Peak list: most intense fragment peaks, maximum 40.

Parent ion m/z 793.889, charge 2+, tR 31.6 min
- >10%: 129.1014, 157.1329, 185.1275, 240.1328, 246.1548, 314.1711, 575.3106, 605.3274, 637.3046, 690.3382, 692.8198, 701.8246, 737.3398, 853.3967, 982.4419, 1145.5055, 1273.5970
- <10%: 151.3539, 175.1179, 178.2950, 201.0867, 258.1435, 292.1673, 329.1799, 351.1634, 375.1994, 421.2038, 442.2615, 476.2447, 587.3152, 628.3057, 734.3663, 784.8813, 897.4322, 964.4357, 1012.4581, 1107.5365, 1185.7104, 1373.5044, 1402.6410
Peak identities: 175.1179 y1 +R | 246.1548 y2 +A | 375.1994 y3 +E | 476.2447 y4 +T | 575.3106 y5 +V | 690.3382 y6 +D | 853.3967 y7 +Y | 982.4419 y8 +E | 1145.5055 y9 +Y | 1273.5970 y10 +K | 637.3046 y10 2+ | 1402.6410 y11 +E | 701.8246 y11 2+ | 737.3398 y12 2+ +A | 185.1275 b2 +LA | 314.1711 b3 +E | 442.2615 b4 +K | 605.3274 b5 +Y | 734.3663 b6 +E | 897.4322 b7 +Y | 1012.4581 b8 +D | 964.4357 y8-H2O | 628.3057 y10-H2O 2+ | 692.8198 y11-H2O 2+ | 587.3152 b5-H2O | 157.1329 a2 | 784.8813 prec-H2O 2+ | 201.0867 internal AE | 240.1328 internal EK-H2O | 258.1435 internal EK | 329.1799 internal AEK | 421.2038 internal EKY
First choice: LAEKYEYDVTEAR
Confidence in the match: almost certain
Mods: none | Share of listed intensity explained: 87% | Cleavages seen: 12 of 12 | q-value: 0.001 | Organism: Caenorhabditis elegans | Neutral mass: 1585.763 Da | Residues whose order the peaks leave open: none

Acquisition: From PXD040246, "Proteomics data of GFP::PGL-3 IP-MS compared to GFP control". Species: Caenorhabditis elegans. Sample conditions: material: embryos; treatment: heat stress (26 °C); extract: GFP-Trap immunoprecipitation. Enzyme: trypsin. Note that the data were acquired on Orbitrap Exploris 480 with HCD fragmentation.